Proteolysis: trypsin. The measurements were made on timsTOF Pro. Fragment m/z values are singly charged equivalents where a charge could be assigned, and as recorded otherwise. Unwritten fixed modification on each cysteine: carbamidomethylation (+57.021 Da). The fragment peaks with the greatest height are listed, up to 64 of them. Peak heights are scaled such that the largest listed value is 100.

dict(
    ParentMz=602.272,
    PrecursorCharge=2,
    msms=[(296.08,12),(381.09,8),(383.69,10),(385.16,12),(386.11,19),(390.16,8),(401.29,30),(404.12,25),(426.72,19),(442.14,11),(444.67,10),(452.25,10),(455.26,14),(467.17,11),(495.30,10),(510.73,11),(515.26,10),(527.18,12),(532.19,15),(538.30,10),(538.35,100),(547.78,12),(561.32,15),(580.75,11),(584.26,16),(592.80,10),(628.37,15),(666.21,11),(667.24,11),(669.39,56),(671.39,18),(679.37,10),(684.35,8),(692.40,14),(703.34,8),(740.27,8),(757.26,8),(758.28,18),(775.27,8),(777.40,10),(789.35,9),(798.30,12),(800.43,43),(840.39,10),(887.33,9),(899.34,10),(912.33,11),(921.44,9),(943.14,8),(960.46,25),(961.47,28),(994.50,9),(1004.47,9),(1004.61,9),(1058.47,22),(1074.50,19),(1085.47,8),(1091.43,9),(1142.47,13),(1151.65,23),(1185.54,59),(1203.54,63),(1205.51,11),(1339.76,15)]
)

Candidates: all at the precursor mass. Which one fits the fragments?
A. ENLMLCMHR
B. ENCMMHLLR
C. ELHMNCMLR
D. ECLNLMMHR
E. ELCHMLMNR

Option B: ENCMMHLLR.

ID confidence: 99%
Marked peaks: y4 = 538.35 | parent = 1203.54 | y5 = 669.39 | y6 = 800.43 | y3 = 401.29 | y7 isotope = 961.47 | y7 = 960.46 | b3 = 404.12 | b3-H2O = 386.11 | y8 = 1074.50 | b5 = 666.21 | b7-NH3 = 899.34